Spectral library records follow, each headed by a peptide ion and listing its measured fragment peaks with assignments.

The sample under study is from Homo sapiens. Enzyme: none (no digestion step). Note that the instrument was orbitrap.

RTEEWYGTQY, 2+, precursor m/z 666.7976
101.070(2600) [imm Q]
102.055(1308) [imm E]
110.072(673)
113.071(245)
119.049(443)
126.055(431)
127.111(269)
129.066(272)
129.102(3020)
131.082(475) [internal-GT-28]
136.076(9999) [imm Y]
138.054(230)
141.066(589) [internal-GT-18]
158.092(353)
159.077(862) [internal-GT]
165.054(2486)
166.086(207)
167.056(418)
171.077(521)
182.081(4567) [y1]
189.087(654)
199.071(793)
201.123(244)
212.103(482) [internal-TQ-18]
213.086(703)
217.082(254)
225.043(301)
230.113(987) [internal-TQ]
230.152(227)
234.055(485)
239.094(332)
239.154(1410)
247.107(1344)
258.055(428)
259.122(665)
269.125(903)
292.129(3315) [y2-18]
293.111(3137) [y2-17]
294.054(219)
299.062(235)
310.140(790) [y2]
315.095(301)
317.175(738)
328.115(232)
332.119(653)
355.069(889)
359.028(3366)
376.150(494)
387.196(288) [b3]
419.197(340)
429.090(436)
433.177(360)
436.162(215)
450.198(307) [y4-18]
465.120(649)
488.244(253) [a4]
495.188(292)
516.242(2546) [b4]
534.204(298)
579.219(212)
649.278(344)
658.239(215)
674.323(908) [a5]
677.197(1088)
678.208(217)
689.255(320)
690.259(618)
695.210(709)
702.319(5703) [b5]
763.375(206)
837.387(3186) [a6]
840.268(459)
853.297(262)
854.308(558)
859.275(286)
865.383(5170) [b6]
870.327(900)
871.330(1918)
872.321(233)
894.408(355) [a7]
922.399(3933) [b7]
976.333(677)
979.431(1069)
994.341(898)
995.454(1691) [a8]
1004.333(444)
1005.447(2016) [b8-18]
1006.436(817) [b8-17]
1021.352(373)
1022.469(1139)
1023.454(1983) [b8]
1090.484(368)
1104.384(261)
1107.496(300)
1123.510(1238) [a9]
1127.533(515)
1132.396(372)
1150.387(218)
1151.503(961) [b9]
1152.521(431)
Probability correct: 99%

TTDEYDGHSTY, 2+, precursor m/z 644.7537
98.837(275)
102.056(579) [imm E]
110.071(3186) [imm H]
112.076(1584)
120.081(378)
129.102(2163)
130.086(8217)
136.076(2610) [imm Y]
137.526(286)
141.066(415)
145.175(421)
157.097(4133)
159.076(610)
165.056(541)
167.093(383) [internal-GH-28]
171.076(355) [internal-ST-18]
175.108(9999) [a2]
178.062(428)
182.081(1972) [y1]
185.092(3164) [b2-18]
189.086(926) [internal-ST]
195.087(948) [internal-GH]
203.102(5922) [b2]
218.077(1227)
225.099(398) [internal-HS]
245.076(1916) [internal-DE]
282.120(1283) [internal-GHS]
283.130(503) [y2]
300.118(2003) [b3-18]
304.104(362)
310.115(646) [internal-DGH]
318.130(1861) [b3]
346.126(431) [internal-TDE]
365.159(344)
397.149(648) [internal-DGHS]
433.156(2195)
445.182(674)
473.176(1140) [internal-YDGH]
507.217(1406) [y4]
531.298(512)
556.212(388)
560.206(809)
564.237(2385) [y5]
564.340(396)
574.216(399)
602.215(380)
612.788(184)
626.375(4170)
661.256(839) [y6-18]
671.236(599)
679.265(2602) [y6]
689.252(3098)
717.240(2905)
718.260(465)
754.278(455)
786.271(484)
793.345(433)
804.280(2059)
824.305(447) [y7-18]
842.331(3327) [y7]
843.319(1326)
887.312(1184)
905.325(829)
953.361(680) [y8-18]
954.378(472)
971.366(1153) [y8]
1050.393(482)
1068.383(2362) [y9-18]
1086.401(6806) [y9]
1223.559(1294)
Probability correct: 99%

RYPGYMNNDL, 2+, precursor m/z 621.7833
86.095(2026) [imm L/I]
87.056(426) [imm N]
104.053(1421) [imm M]
110.071(742)
112.087(163) [imm R-17]
119.050(120)
120.081(571)
129.102(684)
132.101(568) [y1]
136.076(2231) [imm Y]
145.676(163)
151.455(117)
157.108(220)
165.055(440)
166.086(166)
182.081(719)
187.144(188)
199.066(328)
201.123(291)
202.081(161)
218.086(508)
229.093(136)
230.076(318)
247.129(317) [y2]
258.090(565)
291.746(125)
292.177(1085) [a2]
297.110(127)
318.146(279) [internal-YPG]
319.139(180)
320.172(1907) [b2]
326.115(260)
327.091(289)
330.117(222)
336.170(195)
389.137(165)
423.170(979)
434.247(174)
474.245(937) [b4]
554.211(257)
563.212(193)
589.800(170)
609.312(1390) [a5]
612.767(361)
613.289(206)
637.309(2846) [b5]
671.328(1442)
688.352(3703)
740.354(1424) [a6]
768.349(1516) [b6]
785.362(348)
792.285(194)
802.366(943)
814.438(554)
882.397(771) [b7]
883.387(203)
968.443(238) [a8]
996.425(232) [b8]
1094.452(268)
1094.481(3449)
1095.411(225)
1111.467(518) [b9]
1112.455(389)
1241.549(9999)
Probability correct: 99%

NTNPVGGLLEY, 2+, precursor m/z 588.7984
84.044(1566) [imm E-18]
84.081(418)
84.593(191)
86.097(9999) [imm L/I]
87.045(906)
87.056(762) [a1]
89.060(324)
91.055(200)
102.055(2035) [imm E]
107.050(176)
110.071(640)
115.087(209)
118.197(189)
119.049(743)
120.081(3144)
129.102(833)
130.065(429)
132.102(175)
133.086(276)
135.697(215)
136.076(7006) [imm Y]
143.118(195)
159.092(571)
165.055(3166)
166.086(696)
166.440(209)
169.133(357) [internal-PV-28]
182.081(7421) [y1]
188.103(261) [a2]
197.127(398) [internal-PV]
199.072(312) [b2-17]
212.054(226)
215.138(396) [internal-LE-28]
216.098(2842) [b2]
218.588(1170)
226.117(335)
227.175(196) [internal-LL]
228.134(985) [internal-GGL]
235.144(258)
243.134(1506) [internal-LE]
247.107(1521)
254.150(310) [internal-PVG]
258.161(352)
275.103(220)
293.113(5097) [y2-18]
311.128(226) [y2]
311.170(795) [internal-NPV]
313.104(343)
330.141(296) [b3]
341.214(238)
385.125(313)
396.260(776)
424.255(917) [internal-PVGGL]
427.192(513) [b4]
442.263(287)
475.719(266)
497.468(249)
499.202(127)
509.342(307)
537.339(448) [internal-PVGGLL]
580.235(389)
583.288(271) [b6]
623.283(279) [b7-17]
639.812(298)
640.306(973) [b7]
708.357(338)
718.346(257)
735.377(334) [b8-18]
736.360(1302) [b8-17]
753.391(1636) [b8]
849.443(308) [b9-17]
866.463(385) [b9]
947.520(256)
996.410(597)
1013.419(839)
1176.476(607)
Probability correct: 99%

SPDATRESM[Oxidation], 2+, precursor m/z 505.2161
70.065(8554) [imm P]
72.081(588)
73.047(327)
74.061(212) [imm T]
84.081(2477)
86.097(143)
91.058(1308)
110.071(846)
129.102(2661)
131.016(161)
137.079(138)
141.103(152)
143.117(235)
149.045(489)
156.075(205)
157.097(6445) [a2]
159.076(236)
166.053(1544) [y1]
169.053(296)
182.005(152)
182.081(266)
185.092(3371) [b2]
197.127(263)
213.087(1930) [internal-PD]
216.098(286)
220.142(310)
253.085(618) [y2]
259.095(174)
271.143(377)
282.107(866) [b3-18]
284.124(274) [internal-PDA]
299.061(1647)
300.118(2575) [b3]
301.058(1701)
333.102(2281)
343.162(234) [a4]
346.974(305)
359.028(924)
371.156(324) [b4]
372.168(273)
391.719(242)
400.986(914)
401.228(103)
417.037(1009)
418.996(5400)
420.695(668)
423.530(195)
429.774(287)
460.841(247)
489.805(433)
496.210(234) [p-18(2+)]
538.229(871) [y4]
575.276(397) [y5-64]
621.264(315) [y5-18]
628.299(336) [b6]
639.276(3562) [y5]
646.311(1953) [y6-64]
710.314(5595) [y6]
728.382(419)
757.350(326) [b7]
761.339(5380) [y7-64]
799.455(3020)
807.318(1550) [y7-18]
825.338(9999) [y7]
844.373(278) [b8]
858.394(1710) [y8-64]
904.376(1789) [y8-18]
922.380(8969) [y8]
1008.501(3711)
Probability correct: 99%